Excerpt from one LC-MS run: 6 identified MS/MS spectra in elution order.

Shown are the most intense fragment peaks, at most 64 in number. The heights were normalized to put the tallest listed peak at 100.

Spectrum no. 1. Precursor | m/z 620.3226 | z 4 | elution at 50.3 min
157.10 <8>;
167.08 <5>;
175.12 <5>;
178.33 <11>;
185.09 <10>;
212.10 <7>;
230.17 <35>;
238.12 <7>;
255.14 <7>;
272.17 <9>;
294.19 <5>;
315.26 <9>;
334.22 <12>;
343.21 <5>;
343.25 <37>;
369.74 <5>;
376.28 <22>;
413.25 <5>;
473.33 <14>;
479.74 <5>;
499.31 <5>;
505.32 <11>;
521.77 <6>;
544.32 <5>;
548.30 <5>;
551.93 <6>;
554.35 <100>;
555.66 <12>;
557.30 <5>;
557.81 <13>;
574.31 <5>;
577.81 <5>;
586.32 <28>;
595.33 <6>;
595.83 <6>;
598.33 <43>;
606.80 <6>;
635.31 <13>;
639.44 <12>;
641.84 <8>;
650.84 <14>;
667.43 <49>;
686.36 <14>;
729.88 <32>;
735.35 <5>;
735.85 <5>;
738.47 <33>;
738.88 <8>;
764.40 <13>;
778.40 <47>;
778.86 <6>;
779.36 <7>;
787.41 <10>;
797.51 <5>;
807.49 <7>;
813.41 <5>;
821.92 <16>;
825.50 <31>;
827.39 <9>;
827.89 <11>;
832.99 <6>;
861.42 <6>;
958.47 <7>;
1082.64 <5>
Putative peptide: [TMT6plex]-LPNLASPSAEGPPRPS[Phospho]PGTAPR (99%)
Assigned peaks:
157.10 <8> internal SP-CO;
167.08 <5> internal SP-H2O;
175.12 <5> y1+;
178.33 <11> n/a;
185.09 <10> internal SP;
212.10 <7> internal PN;
230.17 <35> cleaved tag;
238.12 <7> n/a;
255.14 <7> y2-NH3+;
272.17 <9> y2+;
294.19 <5> n/a;
315.26 <9> a1+;
334.22 <12> n/a;
343.21 <5> y3+;
343.25 <37> b1+;
369.74 <5> n/a;
376.28 <22> n/a;
413.25 <5> n/a;
473.33 <14> n/a;
479.74 <5> n/a;
499.31 <5> n/a;
505.32 <11> n/a;
521.77 <6> n/a;
544.32 <5> n/a;
548.30 <5> n/a;
551.93 <6> y16+++;
554.35 <100> b3+;
555.66 <12> n/a;
557.30 <5> n/a;
557.81 <13> y11-H3PO4++;
574.31 <5> n/a;
577.81 <5> n/a;
586.32 <28> y12-H3PO4++;
595.33 <6> n/a;
595.83 <6> precursor-H3PO4++++;
598.33 <43> y6+;
606.80 <6> y11++;
635.31 <13> y12++;
639.44 <12> a4+;
641.84 <8> n/a;
650.84 <14> y13-H3PO4++;
667.43 <49> b4+;
686.36 <14> y14-H3PO4++;
729.88 <32> y15-H3PO4++;
735.35 <5> y14++;
735.85 <5> y14++ isotope;
738.47 <33> b5+;
738.88 <8> n/a;
764.40 <13> y8-H3PO4+;
778.40 <47> y16-H3PO4++;
778.86 <6> y15++;
779.36 <7> y15++ isotope;
787.41 <10> n/a;
797.51 <5> a6+;
807.49 <7> b6-H2O+;
813.41 <5> n/a;
821.92 <16> y17-H3PO4++;
825.50 <31> b6+;
827.39 <9> y16++;
827.89 <11> y16++ isotope;
832.99 <6> n/a;
861.42 <6> n/a;
958.47 <7> n/a;
1082.64 <5> n/a

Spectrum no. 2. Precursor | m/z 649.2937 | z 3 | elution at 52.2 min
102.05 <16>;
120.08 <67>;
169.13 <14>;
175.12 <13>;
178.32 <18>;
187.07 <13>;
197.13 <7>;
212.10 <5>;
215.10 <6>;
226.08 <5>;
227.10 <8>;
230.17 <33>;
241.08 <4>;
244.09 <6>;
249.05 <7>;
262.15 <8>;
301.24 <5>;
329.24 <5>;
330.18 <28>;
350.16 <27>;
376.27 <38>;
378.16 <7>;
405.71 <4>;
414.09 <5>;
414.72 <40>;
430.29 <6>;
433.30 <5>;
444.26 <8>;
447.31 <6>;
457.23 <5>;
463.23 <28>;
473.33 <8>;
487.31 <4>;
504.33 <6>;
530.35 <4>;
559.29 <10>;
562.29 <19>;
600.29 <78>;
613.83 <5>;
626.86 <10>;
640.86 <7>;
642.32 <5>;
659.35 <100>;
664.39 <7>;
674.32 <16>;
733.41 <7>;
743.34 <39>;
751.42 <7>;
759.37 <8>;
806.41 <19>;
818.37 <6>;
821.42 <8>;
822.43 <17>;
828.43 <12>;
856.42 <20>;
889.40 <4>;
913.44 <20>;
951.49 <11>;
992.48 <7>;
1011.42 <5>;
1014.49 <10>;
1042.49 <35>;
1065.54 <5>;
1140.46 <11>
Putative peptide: [TMT6plex]-VDDDS[Phospho]LGEFPVSNSR (99%)
Assigned peaks:
102.05 <16> E immonium;
120.08 <67> F immonium;
169.13 <14> internal PV-CO;
175.12 <13> y1+;
178.32 <18> n/a;
187.07 <13> internal GE;
197.13 <7> internal PV;
212.10 <5> n/a;
215.10 <6> n/a;
226.08 <5> n/a;
227.10 <8> n/a;
230.17 <33> cleaved tag;
241.08 <4> n/a;
244.09 <6> n/a;
249.05 <7> n/a;
262.15 <8> y2+;
301.24 <5> a1+;
329.24 <5> b1+;
330.18 <28> y6++;
350.16 <27> n/a;
376.27 <38> n/a;
378.16 <7> n/a;
405.71 <4> n/a;
414.09 <5> n/a;
414.72 <40> n/a;
430.29 <6> n/a;
433.30 <5> n/a;
444.26 <8> b2+;
447.31 <6> n/a;
457.23 <5> n/a;
463.23 <28> y4+;
473.33 <8> n/a;
487.31 <4> n/a;
504.33 <6> n/a;
530.35 <4> n/a;
559.29 <10> b3+;
562.29 <19> y5+;
600.29 <78> n/a;
613.83 <5> n/a;
626.86 <10> n/a;
640.86 <7> n/a;
642.32 <5> y6-NH3+;
659.35 <100> y6+;
664.39 <7> n/a;
674.32 <16> b4+;
733.41 <7> n/a;
743.34 <39> b5-H3PO4+;
751.42 <7> n/a;
759.37 <8> n/a;
806.41 <19> y7+;
818.37 <6> n/a;
821.42 <8> n/a;
822.43 <17> n/a;
828.43 <12> n/a;
856.42 <20> b6-H3PO4+;
889.40 <4> n/a;
913.44 <20> b7-H3PO4+;
951.49 <11> n/a;
992.48 <7> y9+;
1011.42 <5> b7+;
1014.49 <10> n/a;
1042.49 <35> b8-H3PO4+;
1065.54 <5> n/a;
1140.46 <11> b8+

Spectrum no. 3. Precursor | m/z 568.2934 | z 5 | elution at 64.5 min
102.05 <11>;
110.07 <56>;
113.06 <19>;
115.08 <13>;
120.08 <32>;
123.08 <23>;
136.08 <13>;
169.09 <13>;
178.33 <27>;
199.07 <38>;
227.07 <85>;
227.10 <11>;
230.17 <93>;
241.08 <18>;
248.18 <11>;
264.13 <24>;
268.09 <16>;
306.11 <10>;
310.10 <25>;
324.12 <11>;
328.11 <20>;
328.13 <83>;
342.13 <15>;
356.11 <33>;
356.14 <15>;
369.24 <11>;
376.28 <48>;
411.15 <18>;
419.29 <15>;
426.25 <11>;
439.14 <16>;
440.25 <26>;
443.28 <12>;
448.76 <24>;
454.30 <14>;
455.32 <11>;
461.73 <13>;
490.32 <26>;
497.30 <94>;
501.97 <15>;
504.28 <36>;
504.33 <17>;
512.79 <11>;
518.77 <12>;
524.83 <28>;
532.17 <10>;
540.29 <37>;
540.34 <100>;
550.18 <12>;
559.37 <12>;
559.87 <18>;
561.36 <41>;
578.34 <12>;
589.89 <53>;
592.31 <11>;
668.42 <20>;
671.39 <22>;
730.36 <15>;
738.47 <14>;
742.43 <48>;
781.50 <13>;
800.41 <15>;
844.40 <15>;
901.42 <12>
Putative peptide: [TMT6plex]-NVNNEVHFFENNNFNTIANK[TMT6plex] (99%)
Assigned peaks:
102.05 <11> E immonium;
110.07 <56> H immonium;
113.06 <19> n/a;
115.08 <13> n/a;
120.08 <32> F immonium;
123.08 <23> n/a;
136.08 <13> n/a;
169.09 <13> n/a;
178.33 <27> n/a;
199.07 <38> n/a;
227.07 <85> n/a;
227.10 <11> n/a;
230.17 <93> cleaved tag;
241.08 <18> n/a;
248.18 <11> n/a;
264.13 <24> n/a;
268.09 <16> n/a;
306.11 <10> n/a;
310.10 <25> n/a;
324.12 <11> n/a;
328.11 <20> n/a;
328.13 <83> n/a;
342.13 <15> n/a;
356.11 <33> n/a;
356.14 <15> n/a;
369.24 <11> n/a;
376.28 <48> y1+;
411.15 <18> n/a;
419.29 <15> n/a;
426.25 <11> b2-NH3+;
439.14 <16> n/a;
440.25 <26> n/a;
443.28 <12> b2+;
448.76 <24> n/a;
454.30 <14> n/a;
455.32 <11> n/a;
461.73 <13> n/a;
490.32 <26> y2+;
497.30 <94> n/a;
501.97 <15> n/a;
504.28 <36> n/a;
504.33 <17> n/a;
512.79 <11> n/a;
518.77 <12> b7++;
524.83 <28> n/a;
532.17 <10> n/a;
540.29 <37> n/a;
540.34 <100> n/a;
550.18 <12> n/a;
559.37 <12> n/a;
559.87 <18> n/a;
561.36 <41> y3+;
578.34 <12> n/a;
589.89 <53> n/a;
592.31 <11> b8++;
668.42 <20> n/a;
671.39 <22> n/a;
730.36 <15> b10++;
738.47 <14> n/a;
742.43 <48> n/a;
781.50 <13> n/a;
800.41 <15> b5+;
844.40 <15> b12++;
901.42 <12> b13++

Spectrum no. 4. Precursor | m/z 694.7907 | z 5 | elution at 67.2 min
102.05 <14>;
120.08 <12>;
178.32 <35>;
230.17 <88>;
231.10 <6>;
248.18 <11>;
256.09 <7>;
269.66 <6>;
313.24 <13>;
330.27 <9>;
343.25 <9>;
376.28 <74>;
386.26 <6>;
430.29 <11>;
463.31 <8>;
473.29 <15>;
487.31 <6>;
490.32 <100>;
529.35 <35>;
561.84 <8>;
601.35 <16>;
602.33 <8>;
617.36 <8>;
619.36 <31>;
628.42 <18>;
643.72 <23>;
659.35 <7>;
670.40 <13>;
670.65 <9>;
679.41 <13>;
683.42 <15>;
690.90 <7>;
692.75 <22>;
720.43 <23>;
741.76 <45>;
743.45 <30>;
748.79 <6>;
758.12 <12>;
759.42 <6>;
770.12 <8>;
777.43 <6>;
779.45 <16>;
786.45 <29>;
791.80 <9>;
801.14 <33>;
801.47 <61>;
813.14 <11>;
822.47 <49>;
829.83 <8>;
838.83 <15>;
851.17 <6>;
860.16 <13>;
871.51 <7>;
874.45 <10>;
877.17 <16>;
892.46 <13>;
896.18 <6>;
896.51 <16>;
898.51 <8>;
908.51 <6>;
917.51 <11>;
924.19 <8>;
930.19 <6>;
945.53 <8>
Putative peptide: [TMT6plex]-LSVVDQEK[TMT6plex]VDK[TMT6plex]FM[Oxidation]IELDGTENK[TMT6plex] (99%)
Assigned peaks:
102.05 <14> E immonium;
120.08 <12> F immonium;
178.32 <35> n/a;
230.17 <88> cleaved tag;
231.10 <6> internal TE;
248.18 <11> n/a;
256.09 <7> n/a;
269.66 <6> n/a;
313.24 <13> n/a;
330.27 <9> n/a;
343.25 <9> b1+;
376.28 <74> y1+;
386.26 <6> n/a;
430.29 <11> b2+;
463.31 <8> n/a;
473.29 <15> y2-NH3+;
487.31 <6> internal EK[TMT6plex];
490.32 <100> y2+;
529.35 <35> b3+;
561.84 <8> n/a;
601.35 <16> y3-H2O+;
602.33 <8> y3-NH3+;
617.36 <8> n/a;
619.36 <31> y3+;
628.42 <18> b4+;
643.72 <23> b11+++;
659.35 <7> n/a;
670.40 <13> b8-H2O++;
670.65 <9> n/a;
679.41 <13> b8++;
683.42 <15> n/a;
690.90 <7> n/a;
692.75 <22> b12+++;
720.43 <23> b9-NH3++;
741.76 <45> b13+++;
743.45 <30> b5+;
748.79 <6> n/a;
758.12 <12> n/a;
759.42 <6> y5-H2O+;
770.12 <8> n/a;
777.43 <6> y5+;
779.45 <16> b14+++;
786.45 <29> b10++;
791.80 <9> n/a;
801.14 <33> n/a;
801.47 <61> n/a;
813.14 <11> n/a;
822.47 <49> b15+++;
829.83 <8> n/a;
838.83 <15> n/a;
851.17 <6> n/a;
860.16 <13> b16+++;
871.51 <7> b6+;
874.45 <10> y6-H2O+;
877.17 <16> n/a;
892.46 <13> y6+;
896.18 <6> n/a;
896.51 <16> n/a;
898.51 <8> b17+++;
908.51 <6> n/a;
917.51 <11> b18+++;
924.19 <8> n/a;
930.19 <6> n/a;
945.53 <8> n/a

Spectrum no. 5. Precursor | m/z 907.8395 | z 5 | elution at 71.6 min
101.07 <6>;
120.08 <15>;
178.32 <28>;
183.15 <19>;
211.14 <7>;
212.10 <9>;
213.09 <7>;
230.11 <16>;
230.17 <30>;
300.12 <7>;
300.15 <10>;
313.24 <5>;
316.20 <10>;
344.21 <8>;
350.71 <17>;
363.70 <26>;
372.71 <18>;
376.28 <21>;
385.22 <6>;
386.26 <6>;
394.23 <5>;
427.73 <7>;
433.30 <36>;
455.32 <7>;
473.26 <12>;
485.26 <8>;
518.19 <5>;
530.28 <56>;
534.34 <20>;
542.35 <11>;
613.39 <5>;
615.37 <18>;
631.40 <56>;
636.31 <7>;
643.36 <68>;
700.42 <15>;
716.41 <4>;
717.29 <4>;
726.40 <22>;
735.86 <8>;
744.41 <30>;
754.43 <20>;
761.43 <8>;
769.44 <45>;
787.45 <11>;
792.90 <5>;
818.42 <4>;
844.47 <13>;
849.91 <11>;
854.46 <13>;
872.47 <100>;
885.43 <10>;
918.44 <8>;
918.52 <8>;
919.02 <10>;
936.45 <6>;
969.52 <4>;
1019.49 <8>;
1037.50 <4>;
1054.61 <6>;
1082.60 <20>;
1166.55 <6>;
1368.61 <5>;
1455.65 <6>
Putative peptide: [TMT6plex]-NEGITQPLPDSPK[TMT6plex]PM[Oxidation]GTDQAIDALSSDFTC[Methylthio]SS[Phospho]PTGK[TMT6plex] (90%)
Assigned peaks:
101.07 <6> Q immonium;
120.08 <15> F immonium;
178.32 <28> n/a;
183.15 <19> internal PL-CO;
211.14 <7> internal PL;
212.10 <9> internal TQ-H2O;
213.09 <7> internal PD;
230.11 <16> internal TQ;
230.17 <30> cleaved tag;
300.12 <7> internal PDS;
300.15 <10> internal EGI;
313.24 <5> n/a;
316.20 <10> y4++;
344.21 <8> b1+;
350.71 <17> y5-H3PO4++;
363.70 <26> n/a;
372.71 <18> n/a;
376.28 <21> y1+;
385.22 <6> n/a;
386.26 <6> n/a;
394.23 <5> y6-H3PO4++;
427.73 <7> n/a;
433.30 <36> y2+;
455.32 <7> internal PK[TMT6plex];
473.26 <12> b2+;
485.26 <8> n/a;
518.19 <5> internal PM[Oxidation]GTD;
530.28 <56> b3+;
534.34 <20> y3+;
542.35 <11> internal SPK[TMT6plex];
613.39 <5> y4-H2O+;
615.37 <18> a4+;
631.40 <56> y4+;
636.31 <7> n/a;
643.36 <68> b4+;
700.42 <15> y5-H3PO4+;
716.41 <4> a5+;
717.29 <4> n/a;
726.40 <22> b5-H2O+;
735.86 <8> n/a;
744.41 <30> b5+;
754.43 <20> internal PDSPK[TMT6plex];
761.43 <8> n/a;
769.44 <45> n/a;
787.45 <11> y6-H3PO4+;
792.90 <5> n/a;
818.42 <4> n/a;
844.47 <13> a6+;
849.91 <11> n/a;
854.46 <13> b6-H2O+;
872.47 <100> b6+;
885.43 <10> y6+;
918.44 <8> n/a;
918.52 <8> b13++;
919.02 <10> b13++ isotope;
936.45 <6> y7-H3PO4+;
969.52 <4> b7+;
1019.49 <8> n/a;
1037.50 <4> y8-H3PO4+;
1054.61 <6> a8+;
1082.60 <20> b8+;
1166.55 <6> n/a;
1368.61 <5> n/a;
1455.65 <6> n/a

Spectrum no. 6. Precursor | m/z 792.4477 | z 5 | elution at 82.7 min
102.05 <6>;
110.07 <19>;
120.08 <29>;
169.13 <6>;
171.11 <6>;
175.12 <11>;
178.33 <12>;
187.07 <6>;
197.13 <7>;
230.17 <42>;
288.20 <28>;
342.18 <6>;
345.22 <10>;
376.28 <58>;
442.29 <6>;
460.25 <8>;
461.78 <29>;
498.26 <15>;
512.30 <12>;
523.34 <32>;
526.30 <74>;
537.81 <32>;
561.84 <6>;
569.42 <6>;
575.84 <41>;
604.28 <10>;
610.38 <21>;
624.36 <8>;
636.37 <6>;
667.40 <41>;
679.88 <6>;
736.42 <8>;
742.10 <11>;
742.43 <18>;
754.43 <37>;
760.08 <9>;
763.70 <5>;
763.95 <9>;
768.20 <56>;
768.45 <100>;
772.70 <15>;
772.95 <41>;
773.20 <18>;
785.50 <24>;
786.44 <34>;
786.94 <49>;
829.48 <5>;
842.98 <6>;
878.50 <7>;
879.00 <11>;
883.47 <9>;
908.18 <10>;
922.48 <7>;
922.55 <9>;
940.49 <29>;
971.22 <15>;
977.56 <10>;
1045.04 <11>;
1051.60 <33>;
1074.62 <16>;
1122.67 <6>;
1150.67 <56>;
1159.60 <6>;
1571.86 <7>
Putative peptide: [TMT6plex]-LILSEHEVPPFFDLK[TMT6plex]PVSVDLALGESGSFK[TMT6plex] (90%)
Assigned peaks:
102.05 <6> E immonium;
110.07 <19> H immonium;
120.08 <29> F immonium;
169.13 <6> internal VP-CO;
171.11 <6> internal LG;
175.12 <11> n/a;
178.33 <12> n/a;
187.07 <6> internal GE;
197.13 <7> internal VP;
230.17 <42> cleaved tag;
288.20 <28> n/a;
342.18 <6> internal PPF;
345.22 <10> n/a;
376.28 <58> y1+;
442.29 <6> n/a;
460.25 <8> n/a;
461.78 <29> b6++;
498.26 <15> internal PVSVD;
512.30 <12> n/a;
523.34 <32> y2+;
526.30 <74> b7++;
537.81 <32> n/a;
561.84 <6> n/a;
569.42 <6> b3+;
575.84 <41> b8++;
604.28 <10> internal PPFFD;
610.38 <21> y3+;
624.36 <8> b9++;
636.37 <6> n/a;
667.40 <41> y4+;
679.88 <6> n/a;
736.42 <8> y5-H2O+;
742.10 <11> b15+++;
742.43 <18> b15+++ isotope;
754.43 <37> y5+;
760.08 <9> n/a;
763.70 <5> n/a;
763.95 <9> n/a;
768.20 <56> n/a;
768.45 <100> n/a;
772.70 <15> n/a;
772.95 <41> n/a;
773.20 <18> n/a;
785.50 <24> b5+;
786.44 <34> n/a;
786.94 <49> n/a;
829.48 <5> n/a;
842.98 <6> n/a;
878.50 <7> n/a;
879.00 <11> n/a;
883.47 <9> y6+;
908.18 <10> n/a;
922.48 <7> y7-H2O+;
922.55 <9> b6+;
940.49 <29> y7+;
971.22 <15> n/a;
977.56 <10> internal PFFDLK[TMT6plex];
1045.04 <11> n/a;
1051.60 <33> b7+;
1074.62 <16> n/a;
1122.67 <6> a8+;
1150.67 <56> b8+;
1159.60 <6> n/a;
1571.86 <7> n/a

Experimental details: The sample comes from Mus musculus. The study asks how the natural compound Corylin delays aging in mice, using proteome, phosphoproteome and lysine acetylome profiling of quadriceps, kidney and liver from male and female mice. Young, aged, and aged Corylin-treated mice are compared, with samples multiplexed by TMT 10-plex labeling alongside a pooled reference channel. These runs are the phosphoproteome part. Conditions of this sample: strain: C57BL/6J; material: quadriceps muscle; extract: TiO2 phosphopeptide enrichment (acetyl-lysine flow-through); sex: female; mixed groups: young, aged, aged + Corylin, pooled reference. Peptides were generated by digestion with trypsin. The instrument in this experiment was Orbitrap Fusion Lumos.